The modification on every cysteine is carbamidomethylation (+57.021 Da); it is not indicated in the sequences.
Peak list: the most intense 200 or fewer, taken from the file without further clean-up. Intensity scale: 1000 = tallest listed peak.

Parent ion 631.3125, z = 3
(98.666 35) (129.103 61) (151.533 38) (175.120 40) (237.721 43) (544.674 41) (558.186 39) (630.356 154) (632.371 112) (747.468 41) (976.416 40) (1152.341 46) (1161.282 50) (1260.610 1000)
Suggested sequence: no reliable match

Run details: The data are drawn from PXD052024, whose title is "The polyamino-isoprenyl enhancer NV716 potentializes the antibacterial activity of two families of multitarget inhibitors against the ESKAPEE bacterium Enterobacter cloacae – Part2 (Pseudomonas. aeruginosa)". The origin of the sample is Pseudomonas aeruginosa BWHPSA046. Recorded for this sample: strain: PAO1; material: total cell lysate; extract: streptavidin enrichment of desthiobiotin-clicked proteins. The proteins were cleaved with trypsin. For these measurements the instrument was Q Exactive Plus. The software merged each recognised isotope cluster into one peak at charge 1.